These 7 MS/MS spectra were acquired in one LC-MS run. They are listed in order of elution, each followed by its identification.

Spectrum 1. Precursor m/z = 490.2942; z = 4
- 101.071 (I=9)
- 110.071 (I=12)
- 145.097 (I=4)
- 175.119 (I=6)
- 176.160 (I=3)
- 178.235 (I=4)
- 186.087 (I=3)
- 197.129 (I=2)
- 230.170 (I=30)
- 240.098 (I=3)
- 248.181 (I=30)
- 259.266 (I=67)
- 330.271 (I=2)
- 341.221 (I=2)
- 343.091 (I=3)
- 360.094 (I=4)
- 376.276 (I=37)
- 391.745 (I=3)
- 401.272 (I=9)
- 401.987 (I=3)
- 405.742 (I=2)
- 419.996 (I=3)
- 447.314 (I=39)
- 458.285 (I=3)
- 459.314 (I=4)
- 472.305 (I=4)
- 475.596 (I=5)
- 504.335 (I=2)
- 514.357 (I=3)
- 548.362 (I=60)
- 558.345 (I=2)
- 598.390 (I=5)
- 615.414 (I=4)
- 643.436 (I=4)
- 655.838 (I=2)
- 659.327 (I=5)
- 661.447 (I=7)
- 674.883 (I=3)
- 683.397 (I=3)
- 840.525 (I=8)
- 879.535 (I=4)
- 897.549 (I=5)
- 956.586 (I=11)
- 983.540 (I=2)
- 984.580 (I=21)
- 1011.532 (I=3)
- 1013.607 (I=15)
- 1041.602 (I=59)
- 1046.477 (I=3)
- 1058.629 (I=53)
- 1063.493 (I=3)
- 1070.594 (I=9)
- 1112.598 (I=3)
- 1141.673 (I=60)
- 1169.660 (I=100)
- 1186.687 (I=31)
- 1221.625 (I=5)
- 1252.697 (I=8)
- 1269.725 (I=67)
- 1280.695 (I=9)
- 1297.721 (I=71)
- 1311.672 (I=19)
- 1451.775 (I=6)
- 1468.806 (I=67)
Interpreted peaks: Imm-Q = 101.071 | int. QG = 186.087 | intact tag = 230.170 | a1 = 330.271 | y1 = 376.276 | y2 = 447.314 | b2 = 459.314 | y3 = 548.362 | b3-NH3 = 598.390 | b3 = 615.414 | y4-H2O = 643.436 | y4 = 661.447 | b5 = 840.525 | b6-H2O = 879.535 | b6 = 897.549 | a7 = 956.586 | b7 = 984.580 | a8 = 1013.607 | b8 = 1041.602 | a9 = 1141.673 | b9 = 1169.660 | a10 = 1269.725 | b10-NH3 = 1280.695 | b10 = 1297.721
First choice: K[+229.1629]TRPQGSGQQLTAK[+229.1629]
Certainty: 95%
Observed mass: 1957.148 Da

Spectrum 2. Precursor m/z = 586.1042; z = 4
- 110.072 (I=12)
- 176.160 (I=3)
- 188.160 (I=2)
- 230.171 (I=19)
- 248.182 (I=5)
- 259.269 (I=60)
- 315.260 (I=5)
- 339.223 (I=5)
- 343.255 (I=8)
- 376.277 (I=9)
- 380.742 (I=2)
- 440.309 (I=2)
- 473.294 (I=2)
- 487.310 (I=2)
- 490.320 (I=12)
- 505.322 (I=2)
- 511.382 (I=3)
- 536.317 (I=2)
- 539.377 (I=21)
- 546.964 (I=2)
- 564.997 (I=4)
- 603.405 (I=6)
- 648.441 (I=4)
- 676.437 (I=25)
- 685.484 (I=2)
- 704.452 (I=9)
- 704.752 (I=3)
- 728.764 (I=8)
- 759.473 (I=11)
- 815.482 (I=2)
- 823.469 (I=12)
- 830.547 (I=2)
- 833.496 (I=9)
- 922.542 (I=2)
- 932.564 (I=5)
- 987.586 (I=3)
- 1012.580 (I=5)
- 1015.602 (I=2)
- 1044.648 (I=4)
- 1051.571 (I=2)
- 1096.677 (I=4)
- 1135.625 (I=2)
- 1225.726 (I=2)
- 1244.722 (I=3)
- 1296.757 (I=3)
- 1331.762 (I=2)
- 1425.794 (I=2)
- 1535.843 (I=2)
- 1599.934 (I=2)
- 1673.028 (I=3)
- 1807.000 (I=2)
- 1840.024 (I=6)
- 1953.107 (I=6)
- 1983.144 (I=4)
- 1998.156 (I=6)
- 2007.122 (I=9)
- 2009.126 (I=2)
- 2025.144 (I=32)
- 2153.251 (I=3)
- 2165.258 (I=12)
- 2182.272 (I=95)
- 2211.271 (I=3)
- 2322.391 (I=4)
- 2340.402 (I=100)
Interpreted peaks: intact tag = 230.171 | a1 = 315.260 | b1 = 343.255 | y1 = 376.277 | y2-H2O = 487.310 | y2 = 505.322 | b5 = 1044.648 | y5 = 1096.677 | y6 = 1225.726 | b7 = 1244.722 | y7 = 1296.757 | b8 = 1331.762 | y8 = 1425.794 | y9-H2O = 1535.843 | y11 = 1998.156 | p = 2340.402
First choice: [+229.1629]-LSK[+229.1629]QEAESFK[+229.1629]EK[+229.1629] at M+1
Certainty: 90%
Observed mass: 2340.388 Da (M+1 peak)

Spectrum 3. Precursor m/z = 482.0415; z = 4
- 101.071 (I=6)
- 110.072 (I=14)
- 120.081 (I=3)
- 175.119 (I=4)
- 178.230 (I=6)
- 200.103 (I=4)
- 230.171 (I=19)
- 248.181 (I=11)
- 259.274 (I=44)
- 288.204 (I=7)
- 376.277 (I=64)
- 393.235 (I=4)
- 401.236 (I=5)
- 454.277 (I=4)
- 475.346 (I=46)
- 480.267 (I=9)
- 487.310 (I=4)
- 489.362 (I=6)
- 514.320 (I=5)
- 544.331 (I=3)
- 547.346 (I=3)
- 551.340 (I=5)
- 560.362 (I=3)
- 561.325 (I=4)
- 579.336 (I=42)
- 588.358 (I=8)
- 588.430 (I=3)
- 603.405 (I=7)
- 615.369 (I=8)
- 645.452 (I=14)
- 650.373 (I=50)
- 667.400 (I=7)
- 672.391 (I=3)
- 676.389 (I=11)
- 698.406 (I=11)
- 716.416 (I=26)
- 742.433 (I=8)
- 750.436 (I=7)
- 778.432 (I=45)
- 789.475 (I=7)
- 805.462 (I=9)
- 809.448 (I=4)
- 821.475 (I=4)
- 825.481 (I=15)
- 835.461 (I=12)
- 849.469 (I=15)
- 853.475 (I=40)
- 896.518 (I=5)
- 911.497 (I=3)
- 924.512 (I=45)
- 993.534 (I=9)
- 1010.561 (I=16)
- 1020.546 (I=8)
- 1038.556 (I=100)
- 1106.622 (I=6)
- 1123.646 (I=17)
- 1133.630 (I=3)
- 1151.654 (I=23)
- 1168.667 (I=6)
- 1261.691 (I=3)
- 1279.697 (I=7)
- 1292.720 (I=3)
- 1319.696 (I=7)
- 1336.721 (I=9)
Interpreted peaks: Imm-Q = 101.071 | Imm-H = 110.072 | intact tag = 230.171 | y1 = 376.277 | b2 = 401.236 | y2 = 475.346 | b3 = 514.320 | y3 = 588.430 | b4 = 615.369 | y4 = 645.452 | b5-H2O = 698.406 | b5 = 716.416 | a6 = 825.481 | b6-H2O = 835.461 | b6 = 853.475 | a7 = 896.518 | b7 = 924.512 | a8 = 1010.561 | b8-H2O = 1020.546 | b8 = 1038.556 | b9-H2O = 1133.630 | b10-H2O = 1261.691 | b10 = 1279.697 | b11-NH3 = 1319.696 | b11 = 1336.721
First choice: [+229.1629]-GNITTHANIQGLVK[+229.1629] at M+1
Certainty: 99%
Observed mass: 1924.137 Da (M+1 peak)

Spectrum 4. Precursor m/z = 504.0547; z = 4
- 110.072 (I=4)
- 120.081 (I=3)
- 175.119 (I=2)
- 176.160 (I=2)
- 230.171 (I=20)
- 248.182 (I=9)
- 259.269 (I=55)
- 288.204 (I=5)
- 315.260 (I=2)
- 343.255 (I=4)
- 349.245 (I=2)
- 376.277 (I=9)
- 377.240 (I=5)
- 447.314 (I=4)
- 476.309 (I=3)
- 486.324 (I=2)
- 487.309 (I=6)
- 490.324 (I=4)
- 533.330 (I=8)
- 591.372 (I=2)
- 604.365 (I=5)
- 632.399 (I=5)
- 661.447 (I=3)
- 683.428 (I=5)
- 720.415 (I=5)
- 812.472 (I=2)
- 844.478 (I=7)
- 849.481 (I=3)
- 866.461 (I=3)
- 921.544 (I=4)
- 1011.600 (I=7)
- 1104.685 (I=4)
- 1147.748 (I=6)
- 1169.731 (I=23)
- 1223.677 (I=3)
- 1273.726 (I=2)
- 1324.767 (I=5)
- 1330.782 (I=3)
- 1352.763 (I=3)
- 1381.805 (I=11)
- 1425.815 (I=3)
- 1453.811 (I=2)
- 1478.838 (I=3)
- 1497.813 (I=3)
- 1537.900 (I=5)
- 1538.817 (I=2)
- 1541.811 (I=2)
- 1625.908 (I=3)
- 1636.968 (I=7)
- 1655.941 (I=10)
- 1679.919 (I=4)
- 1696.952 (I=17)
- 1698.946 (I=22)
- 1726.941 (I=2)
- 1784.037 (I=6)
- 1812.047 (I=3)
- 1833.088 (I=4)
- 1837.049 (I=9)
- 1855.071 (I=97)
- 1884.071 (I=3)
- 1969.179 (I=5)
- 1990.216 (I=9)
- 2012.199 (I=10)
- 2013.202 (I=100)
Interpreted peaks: Imm-F = 120.081 | intact tag = 230.171 | a1 = 349.245 | y1 = 376.277 | b1 = 377.240 | y2 = 447.314 | b2 = 476.309 | b3 = 533.330 | b4 = 632.399 | y4 = 661.447 | y5 = 812.472 | b6 = 844.478 | y6 = 1169.731 | a8 = 1324.767 | b8 = 1352.763 | y8 = 1381.805 | a9 = 1425.815 | b9 = 1453.811 | y10 = 1537.900 | y11 = 1636.968 | p = 2013.202
First choice: [+229.1629]-FVGVPDK[+229.1629]ETIAK[+229.1629] with a sodium ion in place of a proton (+21.982 Da); the site is not settled
Certainty: 90%
Observed mass: 2012.190 Da

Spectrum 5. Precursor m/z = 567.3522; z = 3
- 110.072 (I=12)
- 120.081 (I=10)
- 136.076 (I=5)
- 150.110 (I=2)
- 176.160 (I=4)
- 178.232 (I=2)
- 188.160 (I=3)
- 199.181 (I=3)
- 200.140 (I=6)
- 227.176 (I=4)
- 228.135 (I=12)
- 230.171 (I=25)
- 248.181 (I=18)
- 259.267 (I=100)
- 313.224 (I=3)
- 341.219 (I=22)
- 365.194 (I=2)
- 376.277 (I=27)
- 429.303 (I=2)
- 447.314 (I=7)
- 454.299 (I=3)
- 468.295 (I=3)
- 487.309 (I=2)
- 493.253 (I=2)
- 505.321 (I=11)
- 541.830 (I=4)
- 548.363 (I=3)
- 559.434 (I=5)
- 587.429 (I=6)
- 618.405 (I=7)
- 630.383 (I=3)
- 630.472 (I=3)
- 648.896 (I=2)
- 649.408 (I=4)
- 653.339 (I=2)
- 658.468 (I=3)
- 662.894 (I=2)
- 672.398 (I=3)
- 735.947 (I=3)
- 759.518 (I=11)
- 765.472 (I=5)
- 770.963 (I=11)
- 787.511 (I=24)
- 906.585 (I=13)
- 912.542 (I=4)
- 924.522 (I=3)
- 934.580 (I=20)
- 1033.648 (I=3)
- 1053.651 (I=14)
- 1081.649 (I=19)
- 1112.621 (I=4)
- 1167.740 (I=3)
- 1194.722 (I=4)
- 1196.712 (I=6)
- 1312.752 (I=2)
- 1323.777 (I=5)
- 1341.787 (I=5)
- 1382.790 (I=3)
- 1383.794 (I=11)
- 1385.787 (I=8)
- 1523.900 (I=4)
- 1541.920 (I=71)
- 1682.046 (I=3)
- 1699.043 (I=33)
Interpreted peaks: Imm-F = 120.081 | intact tag = 230.171 | y1 = 376.277 | y2-H2O = 487.309 | y2 = 505.321 | a1 = 559.434 | b1 = 587.429 | y3 = 618.405 | a2 = 630.472 | b2 = 658.468 | a3 = 759.518 | y4 = 765.472 | b3 = 787.511 | a4 = 906.585 | y5 = 912.542 | b4 = 934.580 | a5 = 1053.651 | b5 = 1081.649 | y7 = 1112.621 | b6 = 1194.722 | b7 = 1323.777 | p = 1699.043
First choice: [+229.1629]-K[+229.1629]AEFFIEK[+229.1629] at M+1
Certainty: 99%
Observed mass: 1699.035 Da (M+1 peak)

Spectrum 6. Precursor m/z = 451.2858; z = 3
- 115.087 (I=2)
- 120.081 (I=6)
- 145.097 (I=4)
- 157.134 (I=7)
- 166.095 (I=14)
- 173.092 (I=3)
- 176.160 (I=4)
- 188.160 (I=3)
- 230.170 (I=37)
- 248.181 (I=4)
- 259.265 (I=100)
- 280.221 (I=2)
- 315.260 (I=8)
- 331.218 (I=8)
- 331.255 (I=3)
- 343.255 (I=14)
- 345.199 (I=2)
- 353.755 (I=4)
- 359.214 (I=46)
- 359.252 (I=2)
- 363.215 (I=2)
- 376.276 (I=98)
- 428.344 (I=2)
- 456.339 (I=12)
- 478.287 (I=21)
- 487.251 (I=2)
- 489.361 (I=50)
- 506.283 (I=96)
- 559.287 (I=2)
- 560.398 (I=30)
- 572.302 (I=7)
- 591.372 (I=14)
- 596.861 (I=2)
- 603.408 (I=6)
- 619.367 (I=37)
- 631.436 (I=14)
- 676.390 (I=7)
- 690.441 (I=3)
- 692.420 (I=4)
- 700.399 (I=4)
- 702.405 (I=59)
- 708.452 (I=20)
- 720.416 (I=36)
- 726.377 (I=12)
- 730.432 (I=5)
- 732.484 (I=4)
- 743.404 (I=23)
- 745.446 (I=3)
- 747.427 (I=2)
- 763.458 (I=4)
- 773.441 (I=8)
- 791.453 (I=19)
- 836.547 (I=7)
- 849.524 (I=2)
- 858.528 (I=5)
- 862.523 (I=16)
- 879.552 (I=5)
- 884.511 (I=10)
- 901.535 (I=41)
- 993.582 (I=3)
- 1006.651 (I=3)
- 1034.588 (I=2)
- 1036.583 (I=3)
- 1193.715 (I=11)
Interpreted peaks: Imm-F = 120.081 | int. TA-CO = 145.097 | int. TA = 173.092 | intact tag = 230.170 | a1 = 331.218 | b1 = 359.214 | y1-NH3 = 359.252 | y1 = 376.276 | a2 = 478.287 | y2 = 489.361 | b2 = 506.283 | y3 = 560.398 | a3 = 591.372 | b3 = 619.367 | y4 = 631.436 | a4 = 692.420 | b4-H2O = 702.405 | b4 = 720.416 | y5 = 732.484 | a5 = 763.458 | b5-H2O = 773.441 | b5 = 791.453
First choice: [+229.1629]-EFITAAIK[+229.1629] at M+1
Certainty: 99%
Observed mass: 1350.836 Da (M+1 peak)

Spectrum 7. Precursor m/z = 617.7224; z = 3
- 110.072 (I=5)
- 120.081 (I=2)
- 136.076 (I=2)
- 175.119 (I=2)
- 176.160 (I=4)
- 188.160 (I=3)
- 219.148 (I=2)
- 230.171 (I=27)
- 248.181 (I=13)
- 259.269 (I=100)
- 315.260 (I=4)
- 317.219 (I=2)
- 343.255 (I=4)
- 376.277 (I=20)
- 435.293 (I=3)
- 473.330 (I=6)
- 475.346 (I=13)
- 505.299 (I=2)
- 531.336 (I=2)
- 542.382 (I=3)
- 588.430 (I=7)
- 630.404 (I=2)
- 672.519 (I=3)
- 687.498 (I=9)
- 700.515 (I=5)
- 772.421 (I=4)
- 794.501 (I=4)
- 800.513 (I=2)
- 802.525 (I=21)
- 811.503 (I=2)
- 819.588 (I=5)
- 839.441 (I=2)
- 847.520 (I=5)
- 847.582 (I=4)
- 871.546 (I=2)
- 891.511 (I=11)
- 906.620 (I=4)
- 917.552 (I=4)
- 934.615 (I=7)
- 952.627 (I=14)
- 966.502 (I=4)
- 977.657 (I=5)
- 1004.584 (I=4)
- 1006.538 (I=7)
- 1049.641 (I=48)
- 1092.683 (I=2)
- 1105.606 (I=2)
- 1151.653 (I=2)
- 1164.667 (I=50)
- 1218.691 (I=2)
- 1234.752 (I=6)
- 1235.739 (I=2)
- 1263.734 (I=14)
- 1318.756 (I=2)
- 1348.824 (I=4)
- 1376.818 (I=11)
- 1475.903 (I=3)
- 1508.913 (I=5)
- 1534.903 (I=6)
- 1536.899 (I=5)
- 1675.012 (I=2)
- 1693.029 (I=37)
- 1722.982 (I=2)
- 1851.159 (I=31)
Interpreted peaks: Imm-F = 120.081 | intact tag = 230.171 | a1 = 315.260 | b1 = 343.255 | y1 = 376.277 | y2 = 475.346 | y3 = 588.430 | a2 = 672.519 | y4 = 687.498 | b2 = 700.515 | y5 = 802.525 | a3 = 819.588 | b3 = 847.582 | a4 = 906.620 | y6 = 917.552 | b4 = 934.615 | y7 = 1004.584 | b5 = 1049.641 | y8 = 1151.653 | b6 = 1164.667 | a7 = 1235.739 | b7 = 1263.734 | a8 = 1348.824 | b8 = 1376.818 | b9 = 1475.903 | y9 = 1508.913 | p = 1851.159
First choice: [+229.1629]-LK[+229.1629]FSN[+0.9840]DVIVK[+229.1629]
Certainty: 99%
Observed mass: 1850.145 Da

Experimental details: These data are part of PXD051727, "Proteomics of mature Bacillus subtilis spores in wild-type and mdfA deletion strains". The sample comes from Bacillus subtilis PY79. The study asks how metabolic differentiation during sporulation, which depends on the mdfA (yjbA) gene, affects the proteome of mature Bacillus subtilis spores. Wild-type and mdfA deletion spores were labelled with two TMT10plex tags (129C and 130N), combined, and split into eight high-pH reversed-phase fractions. Experimental condition: strain: PY79; material: mature spores; extract: high pH reversed-phase peptide fraction; fraction: 6. Protease for the digest: trypsin. The instrument used was Orbitrap Fusion.